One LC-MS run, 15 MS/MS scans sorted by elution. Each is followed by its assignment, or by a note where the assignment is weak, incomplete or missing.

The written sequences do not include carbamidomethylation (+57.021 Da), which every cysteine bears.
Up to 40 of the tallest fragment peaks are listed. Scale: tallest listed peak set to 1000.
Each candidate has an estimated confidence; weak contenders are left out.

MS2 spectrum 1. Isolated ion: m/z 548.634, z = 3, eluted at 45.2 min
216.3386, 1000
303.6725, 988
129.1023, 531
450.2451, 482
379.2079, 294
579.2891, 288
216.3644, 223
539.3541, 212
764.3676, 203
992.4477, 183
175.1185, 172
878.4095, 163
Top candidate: KISPLLNGGGQEAGFR
Chance of being right: 99%
Theoretical neutral mass: 1642.8791 Da
Order not shown by the fragments: K1-L5, G10-Q11, G14-F15
Identified fragments: y1 (175.1185), y3 (379.2079), y4 (450.2451), y5 (579.2891), y7 (764.3676), y9 (878.4095), y10 (992.4477), b5 (539.3541)

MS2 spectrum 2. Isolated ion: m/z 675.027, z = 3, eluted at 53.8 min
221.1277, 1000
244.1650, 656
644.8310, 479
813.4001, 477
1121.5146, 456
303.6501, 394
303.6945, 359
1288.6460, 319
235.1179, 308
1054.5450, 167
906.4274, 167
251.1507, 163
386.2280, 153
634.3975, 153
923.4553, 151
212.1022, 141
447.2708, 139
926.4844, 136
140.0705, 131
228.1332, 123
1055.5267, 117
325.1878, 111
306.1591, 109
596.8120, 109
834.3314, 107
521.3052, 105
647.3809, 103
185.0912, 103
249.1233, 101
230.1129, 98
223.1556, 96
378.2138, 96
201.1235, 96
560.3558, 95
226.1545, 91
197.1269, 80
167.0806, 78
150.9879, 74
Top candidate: QTLPVLHISQSSQTMQPK
Chance of being right: 60%
Identified fragments: y2 (244.1650), y8 (906.4274), y10 (1121.5146), b2 (230.1129), y2-H2O (226.1545), b2-H2O (212.1022), b3-H2O (325.1878), b5-H2O (521.3052), b6-H2O (634.3975), b7-H2O 2+ (386.2280), internal-PVLH (447.2708), internal-PVLHI (560.3558)

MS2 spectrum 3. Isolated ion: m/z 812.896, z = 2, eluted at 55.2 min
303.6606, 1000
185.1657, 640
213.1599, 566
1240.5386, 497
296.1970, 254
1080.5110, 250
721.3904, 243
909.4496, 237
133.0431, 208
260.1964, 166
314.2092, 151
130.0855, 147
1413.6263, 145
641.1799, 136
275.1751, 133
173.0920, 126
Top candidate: VLTACGNGMGSSMVIK
Chance of being right: 90%
Theoretical neutral mass: 1623.7783 Da
Order not shown by the fragments: V1-L2, G6-N7, G8-M9, G10-V14, I15-K16
Identified fragments: y2 (260.1964), y7 (721.3904), y9 (909.4496), y11 (1080.5110), y12 (1240.5386), b2 (213.1599), b3 (314.2092), y1-NH3 (130.0855), b3-H2O (296.1970), a2 (185.1657), internal-TA (173.0920), immonium C(cam) (133.0431)

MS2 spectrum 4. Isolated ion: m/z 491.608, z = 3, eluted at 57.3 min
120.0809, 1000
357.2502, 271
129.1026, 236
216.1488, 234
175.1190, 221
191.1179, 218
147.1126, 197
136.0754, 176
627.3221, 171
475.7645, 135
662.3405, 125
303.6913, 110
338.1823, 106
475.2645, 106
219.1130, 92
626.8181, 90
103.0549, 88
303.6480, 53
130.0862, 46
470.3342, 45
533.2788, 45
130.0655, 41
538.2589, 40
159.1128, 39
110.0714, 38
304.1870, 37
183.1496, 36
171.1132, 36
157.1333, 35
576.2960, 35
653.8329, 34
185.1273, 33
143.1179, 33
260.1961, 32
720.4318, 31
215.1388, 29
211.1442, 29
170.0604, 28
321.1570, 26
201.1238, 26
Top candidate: LAQGAPTNSYLPLK
Chance of being right: 90%
Theoretical neutral mass: 1471.8035 Da
Order not shown by the fragments: L1-A2, Q3-N8, S9-Y10
Identified fragments: y1 (147.1126), y2 (260.1961), y3 (357.2502), y4 (470.3342), y6 (720.4318), b2 (185.1273), y1-H2O (129.1026), y1-NH3 (130.0862), a2 (157.1333), immonium Y (136.0754)

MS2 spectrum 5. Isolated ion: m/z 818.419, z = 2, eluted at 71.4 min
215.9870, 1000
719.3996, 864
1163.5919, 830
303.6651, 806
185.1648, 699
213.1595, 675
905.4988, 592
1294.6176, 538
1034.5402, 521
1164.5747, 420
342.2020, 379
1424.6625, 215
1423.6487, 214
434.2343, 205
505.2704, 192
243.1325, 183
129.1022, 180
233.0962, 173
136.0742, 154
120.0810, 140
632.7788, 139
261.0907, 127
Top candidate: VLEMEESVTLATSAR
Chance of being right: 99%
Theoretical neutral mass: 1634.8185 Da
Order not shown by the fragments: V1-L2, S7-V8, T9-L10, T12-R15
Identified fragments: y4 (434.2343), y5 (505.2704), y7 (719.3996), y9 (905.4988), y10 (1034.5402), y11 (1163.5919), y12 (1294.6176), y13 (1423.6487), b2 (213.1595), b3 (342.2020), a2 (185.1648), internal-EM-CO (233.0962), internal-LE (243.1325), internal-EM (261.0907), y13 iso1 (1424.6625)

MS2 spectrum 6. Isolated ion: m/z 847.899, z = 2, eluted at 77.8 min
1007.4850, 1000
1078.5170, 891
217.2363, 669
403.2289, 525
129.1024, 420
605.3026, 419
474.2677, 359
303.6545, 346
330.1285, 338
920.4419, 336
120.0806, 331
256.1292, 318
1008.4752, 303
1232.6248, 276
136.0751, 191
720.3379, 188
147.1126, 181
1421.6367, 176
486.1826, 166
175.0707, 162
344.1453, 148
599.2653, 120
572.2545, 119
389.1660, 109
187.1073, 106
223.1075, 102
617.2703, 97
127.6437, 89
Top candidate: SSVDDLASSLDMAGAQK
Chance of being right: 99%
Theoretical neutral mass: 1693.7829 Da
Order not shown by the fragments: D5-L6, S9-L10, G14-Q16
Identified fragments: y1 (147.1126), y4 (403.2289), y5 (474.2677), y6 (605.3026), y7 (720.3379), y9 (920.4419), y10 (1007.4850), y11 (1078.5170), y14 (1421.6367), b2 (175.0707), b4 (389.1660), b6 (617.2703), y1-H2O (129.1024), b3-H2O (256.1292), b5-H2O (486.1826), b6-H2O (599.2653), internal-SV (187.1073), internal-VDD (330.1285), internal-DDL (344.1453)

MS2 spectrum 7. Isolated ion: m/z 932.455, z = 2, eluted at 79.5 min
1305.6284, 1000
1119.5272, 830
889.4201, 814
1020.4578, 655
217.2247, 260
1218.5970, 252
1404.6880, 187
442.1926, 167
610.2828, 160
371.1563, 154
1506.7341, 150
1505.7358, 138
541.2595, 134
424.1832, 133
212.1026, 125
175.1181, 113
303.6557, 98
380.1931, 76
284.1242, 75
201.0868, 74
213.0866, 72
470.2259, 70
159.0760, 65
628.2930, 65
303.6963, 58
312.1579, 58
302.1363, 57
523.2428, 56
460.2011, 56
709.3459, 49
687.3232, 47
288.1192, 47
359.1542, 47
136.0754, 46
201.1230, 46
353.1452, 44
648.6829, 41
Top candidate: ASAETVSVVMPYYGYAR
Chance of being right: 99%
Theoretical neutral mass: 1862.8873 Da
Order not shown by the fragments: A1-S2, A3-E4, P11-A16
Identified fragments: y1 (175.1181), y7 (889.4201), y8 (1020.4578), y9 (1119.5272), y10 (1218.5970), y11 (1305.6284), y12 (1404.6880), y13 (1505.7358), b2 (159.0760), b4 (359.1542), b5 (460.2011), b3-H2O (212.1026), b5-H2O (442.1926), b6-H2O (541.2595), b7-H2O (628.2930), internal-AE (201.0868), internal-TV (201.1230), internal-AET-H2O (284.1242), internal-SAE (288.1192), internal-AET (302.1363), internal-PYY (424.1832), immonium Y (136.0754), y13 iso1 (1506.7341)

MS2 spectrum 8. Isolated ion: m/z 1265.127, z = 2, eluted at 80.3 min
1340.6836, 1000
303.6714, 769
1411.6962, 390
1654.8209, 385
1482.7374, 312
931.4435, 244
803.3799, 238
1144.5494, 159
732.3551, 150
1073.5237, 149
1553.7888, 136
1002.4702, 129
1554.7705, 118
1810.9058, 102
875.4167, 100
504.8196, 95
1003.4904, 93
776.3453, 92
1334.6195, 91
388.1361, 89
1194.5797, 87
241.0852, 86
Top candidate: AIEEEFGVTAAAPVAAAGAAGGEEAAAK
Chance of being right: 90%
Theoretical neutral mass: 2528.2395 Da
Order not shown by the fragments: A1-F6, P13-V14, G18-A19, G21-K28
Identified fragments: y8 (732.3551), y9 (803.3799), y11 (931.4435), y12 (1002.4702), y13 (1073.5237), y14 (1144.5494), y16 (1340.6836), y17 (1411.6962), y18 (1482.7374), y19 (1553.7888), y20 (1654.8209), y22 (1810.9058), b7 (776.3453), b8 (875.4167)

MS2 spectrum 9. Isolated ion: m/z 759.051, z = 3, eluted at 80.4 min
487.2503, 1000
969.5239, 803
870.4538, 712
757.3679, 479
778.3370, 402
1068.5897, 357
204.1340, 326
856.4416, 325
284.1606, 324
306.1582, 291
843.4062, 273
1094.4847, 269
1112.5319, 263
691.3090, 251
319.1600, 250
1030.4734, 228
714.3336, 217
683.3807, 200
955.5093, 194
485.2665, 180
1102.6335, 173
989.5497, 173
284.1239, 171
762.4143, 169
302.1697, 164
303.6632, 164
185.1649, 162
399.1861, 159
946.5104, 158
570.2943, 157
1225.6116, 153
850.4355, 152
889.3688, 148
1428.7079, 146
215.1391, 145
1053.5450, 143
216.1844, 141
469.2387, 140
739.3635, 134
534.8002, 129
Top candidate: IPSDVTSGIVVLSTQSGM(+15.99)PADGK
Chance of being right: 90%
Theoretical neutral mass: 2274.1413 Da
Order not shown by the fragments: I1-G8, S13-Q15, G17-M18, P19-A20, G22-K23
Identified fragments: y2 (204.1340), y3 (319.1600), y5 (487.2503), y7 (691.3090), y8 (778.3370), y11 (1094.4847), b8 (757.3679), b9 (870.4538), b10 (969.5239), b11 (1068.5897), y5-H2O (469.2387), y9-NH3 (889.3688), y11-CH4SO (1030.4734), b8-H2O (739.3635), internal-PAD (284.1239), internal-LST-H2O (284.1606), internal-LST (302.1697), internal-PSDV (399.1861)

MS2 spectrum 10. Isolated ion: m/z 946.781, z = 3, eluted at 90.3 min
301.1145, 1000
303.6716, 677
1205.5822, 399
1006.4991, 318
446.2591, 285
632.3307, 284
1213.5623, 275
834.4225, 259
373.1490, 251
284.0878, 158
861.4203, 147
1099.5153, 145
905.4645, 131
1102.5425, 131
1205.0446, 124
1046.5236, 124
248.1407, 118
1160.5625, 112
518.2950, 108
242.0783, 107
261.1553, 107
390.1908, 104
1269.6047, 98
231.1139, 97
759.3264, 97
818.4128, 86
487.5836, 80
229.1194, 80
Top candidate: NGEIDINSFQHYNFLNNWNKENK
Chance of being right: 90%
Theoretical neutral mass: 2837.3158 Da
Order not shown by the fragments: N1-E3, I4-N17, N22-K23
Identified fragments: y2 (261.1553), y3 (390.1908), y4 (518.2950), y5 (632.3307), y6 (818.4128), y20 2+ (1269.6047), b3 (301.1145), b3-NH3 (284.0878)

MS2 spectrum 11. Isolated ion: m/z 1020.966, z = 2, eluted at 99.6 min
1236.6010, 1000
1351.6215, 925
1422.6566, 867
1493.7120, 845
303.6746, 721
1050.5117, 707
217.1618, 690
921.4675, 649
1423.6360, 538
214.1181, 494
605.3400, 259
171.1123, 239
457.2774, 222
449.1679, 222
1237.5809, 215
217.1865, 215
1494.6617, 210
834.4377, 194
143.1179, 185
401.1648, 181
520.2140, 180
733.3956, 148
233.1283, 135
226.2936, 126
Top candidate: AVDDFAADWESTQGRPYI
Chance of being right: 99%
Theoretical neutral mass: 2039.9225 Da
Order not shown by the fragments: A1-V2, G14-I18
Identified fragments: y5 (605.3400), y6 (733.3956), y7 (834.4377), y8 (921.4675), y9 (1050.5117), y10 (1236.6010), y11 (1351.6215), y12 (1422.6566), y13 (1493.7120), b2 (171.1123), b4 (401.1648), a2 (143.1179), internal-DDFA (449.1679)

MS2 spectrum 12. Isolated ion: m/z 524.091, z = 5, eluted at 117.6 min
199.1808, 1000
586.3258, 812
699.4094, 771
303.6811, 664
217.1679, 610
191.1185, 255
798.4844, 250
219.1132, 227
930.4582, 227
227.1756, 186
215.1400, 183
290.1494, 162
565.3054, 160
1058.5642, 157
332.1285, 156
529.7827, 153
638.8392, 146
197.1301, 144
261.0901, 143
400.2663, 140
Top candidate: LLPNKTVFENIAFAMEVIGEKPR
Chance of being right: 90%
Theoretical neutral mass: 2615.4145 Da
Order not shown by the fragments: P3-A12, M15-E16, G19-E20, K21-R23
Identified fragments: y3 (400.2663), y5 (586.3258), y6 (699.4094), y7 (798.4844), y9 (1058.5642), y9 2+ (529.7827), y10 2+ (565.3054), y11 2+ (638.8392), b2 (227.1756), a2 (199.1808), internal-AF-CO (191.1185), internal-AF (219.1132), internal-ME (261.0901), internal-AFA (290.1494), internal-AME (332.1285)

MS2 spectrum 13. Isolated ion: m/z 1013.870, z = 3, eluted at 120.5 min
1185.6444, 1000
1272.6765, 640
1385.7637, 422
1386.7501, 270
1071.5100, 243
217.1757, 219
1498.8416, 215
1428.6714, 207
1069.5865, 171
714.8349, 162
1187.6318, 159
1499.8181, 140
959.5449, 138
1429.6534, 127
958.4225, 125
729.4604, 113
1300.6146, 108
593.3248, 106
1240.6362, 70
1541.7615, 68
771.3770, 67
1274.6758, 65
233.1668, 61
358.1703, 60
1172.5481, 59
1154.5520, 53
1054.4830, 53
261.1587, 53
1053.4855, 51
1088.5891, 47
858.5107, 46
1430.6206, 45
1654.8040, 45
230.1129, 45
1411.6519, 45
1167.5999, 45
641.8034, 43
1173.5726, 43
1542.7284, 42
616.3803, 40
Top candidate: LFDTNHETITQQIILSPETEINTILR
Chance of being right: 99%
Theoretical neutral mass: 3038.5924 Da
Order not shown by the fragments: L1-F2, D3-T8, N22-R26
Identified fragments: y5 (616.3803), y6 (729.4604), y7 (858.5107), y8 (959.5449), y9 (1088.5891), y10 (1185.6444), y10 2+ (593.3248), y11 (1272.6765), y12 (1385.7637), y13 (1498.8416), b2 (261.1587), b8 (958.4225), b9 (1071.5100), b10 (1172.5481), b11 (1300.6146), b12 (1428.6714), b12 2+ (714.8349), b13 (1541.7615), b13 2+ (771.3770), b3-H2O (358.1703), b9-H2O (1053.4855), b9-NH3 (1054.4830), b10-H2O (1154.5520), b11-H2O 2+ (641.8034), b12-NH3 (1411.6519), a2 (233.1668), internal-TQ (230.1129)

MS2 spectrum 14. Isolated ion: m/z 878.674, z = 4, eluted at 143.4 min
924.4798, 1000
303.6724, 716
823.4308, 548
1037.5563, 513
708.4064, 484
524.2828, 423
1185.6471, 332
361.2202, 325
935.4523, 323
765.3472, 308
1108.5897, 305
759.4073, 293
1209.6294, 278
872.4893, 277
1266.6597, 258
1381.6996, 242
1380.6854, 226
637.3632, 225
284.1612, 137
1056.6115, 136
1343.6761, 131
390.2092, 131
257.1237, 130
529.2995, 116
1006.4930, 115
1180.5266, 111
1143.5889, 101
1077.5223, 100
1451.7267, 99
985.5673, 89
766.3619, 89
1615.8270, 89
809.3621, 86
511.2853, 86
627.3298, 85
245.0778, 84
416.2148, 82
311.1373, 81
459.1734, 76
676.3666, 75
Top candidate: STINLFNSMGDVGGNAATFYANGTALTDALYSVR
Chance of being right: 90%
Theoretical neutral mass: 3510.6725 Da
Order not shown by the fragments: S1-N4, N7-D11, V12-Y20, S32-R34
Identified fragments: y3 (361.2202), y4 (524.2828), y5 (637.3632), y6 (708.4064), y7 (823.4308), y8 (924.4798), y9 (1037.5563), y10 (1108.5897), y11 (1209.6294), y12 (1266.6597), y13 (1380.6854), y14 (1451.7267), b4 (416.2148), b5 (529.2995), b6 (676.3666), b11 (1180.5266), b3-H2O (284.1612), b5-H2O (511.2853), internal-NAA (257.1237), internal-FY (311.1373), y13 iso1 (1381.6996)

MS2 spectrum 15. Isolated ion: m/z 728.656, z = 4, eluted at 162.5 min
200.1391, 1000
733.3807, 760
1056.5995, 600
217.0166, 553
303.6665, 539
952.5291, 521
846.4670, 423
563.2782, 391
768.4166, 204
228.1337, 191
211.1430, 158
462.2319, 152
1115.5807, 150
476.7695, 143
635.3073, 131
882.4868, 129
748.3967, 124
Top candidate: NIPVITEVELAYLISEAPIIGITGSNGK
Chance of being right: 60%
Identified fragments: y5 (462.2319), y6 (563.2782), y8 (733.3807), y9 (846.4670), y11 (1056.5995), b2 (228.1337), a2 (200.1391), internal-IP (211.1430)

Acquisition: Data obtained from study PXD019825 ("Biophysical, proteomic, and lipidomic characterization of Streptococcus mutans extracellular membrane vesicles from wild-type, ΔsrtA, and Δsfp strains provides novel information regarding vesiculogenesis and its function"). Biological source: Streptococcus mutans serotype C. Experimental condition: material: cytoplasmic membrane; medium: Terleckyj defined medium; genotype: wild type. For digestion, trypsin was used. The spectra were recorded on Q Exactive HF.